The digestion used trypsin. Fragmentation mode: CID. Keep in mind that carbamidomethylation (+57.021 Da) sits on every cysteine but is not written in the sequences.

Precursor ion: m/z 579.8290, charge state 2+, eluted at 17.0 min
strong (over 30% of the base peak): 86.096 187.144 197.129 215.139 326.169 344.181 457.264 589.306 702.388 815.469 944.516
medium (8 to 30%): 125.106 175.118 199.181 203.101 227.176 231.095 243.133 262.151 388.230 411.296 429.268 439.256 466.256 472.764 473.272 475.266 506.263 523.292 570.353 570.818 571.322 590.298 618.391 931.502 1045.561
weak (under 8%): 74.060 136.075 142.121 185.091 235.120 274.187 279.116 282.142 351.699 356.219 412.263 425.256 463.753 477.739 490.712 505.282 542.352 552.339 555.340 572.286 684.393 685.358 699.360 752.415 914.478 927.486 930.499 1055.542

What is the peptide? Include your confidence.
LTELLNSNVR
Estimated confidence: confident

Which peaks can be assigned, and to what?
86.10 immonium L/I; 215.14 b(2); 589.31 y(5); 702.39 y(6); 187.14 a(2); 344.18 b(3); 457.26 b(4); 815.47 y(7); 944.52 y(8); 326.17 b(3)-H2O; 197.13 b(2)-H2O; 571.32 p-NH3(2+); 475.27 y(4); 472.76 y(8)(2+); 231.10 internal TE; 570.82 p-H2O(2+); 570.35 b(5); 429.27 a(4); 199.18 internal LL-CO; 175.12 y(1); 388.23 y(3); 227.18 internal LL; 439.26 b(4)-H2O; 1045.56 y(9); 203.10 internal TE-CO; 243.13 internal EL; 523.29 y(9)(2+); 552.34 b(5)-H2O; 351.70 y(6)(2+); 684.39 b(6); 572.29 y(5)-NH3; 274.19 y(2); 542.35 a(5); 463.75 y(8)-H2O(2+); 356.22 internal ELL; 685.36 y(6)-NH3; 927.49 y(8)-NH3; 74.06 immonium T